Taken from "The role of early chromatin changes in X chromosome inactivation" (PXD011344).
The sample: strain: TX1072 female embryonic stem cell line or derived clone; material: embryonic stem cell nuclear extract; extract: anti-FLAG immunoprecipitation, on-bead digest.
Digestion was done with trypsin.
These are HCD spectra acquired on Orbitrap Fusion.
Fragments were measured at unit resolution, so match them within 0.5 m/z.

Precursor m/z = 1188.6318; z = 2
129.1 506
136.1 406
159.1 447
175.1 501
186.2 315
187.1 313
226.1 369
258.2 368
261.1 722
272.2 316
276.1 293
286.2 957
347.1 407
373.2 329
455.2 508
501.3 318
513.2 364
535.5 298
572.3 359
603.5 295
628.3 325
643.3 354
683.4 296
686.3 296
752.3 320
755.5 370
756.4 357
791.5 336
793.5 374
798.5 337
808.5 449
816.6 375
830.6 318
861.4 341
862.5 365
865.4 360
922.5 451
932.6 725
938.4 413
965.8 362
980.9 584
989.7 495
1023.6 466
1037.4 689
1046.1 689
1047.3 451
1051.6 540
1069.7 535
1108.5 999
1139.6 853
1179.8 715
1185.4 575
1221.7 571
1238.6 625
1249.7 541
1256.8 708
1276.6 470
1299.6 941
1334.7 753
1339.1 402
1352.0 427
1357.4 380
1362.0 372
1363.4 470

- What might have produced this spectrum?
  VWINTSDIILIGLRDYQDNK (99%)

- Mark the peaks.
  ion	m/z
y9	1108.5
b2	286.2
y11	1334.7
y16++	932.6
y2	261.1
precursor-H2O++	1179.8
y18++	1046.1
y10	1221.7
y8	1051.6
y1-H2O	129.1
y17++	989.7
immonium W	159.1
y7	938.4
immonium Y	136.1
a2	258.2
b4	513.2
b6-H2O	683.4

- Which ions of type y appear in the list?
  y2, y7, y8, y9, y10, y11, y16, y17 and y18.

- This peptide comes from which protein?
  Eukaryotic translation initiation factor 1A (Eif1a, Q60872), residues 69 to 88 (shared; other genes: 10).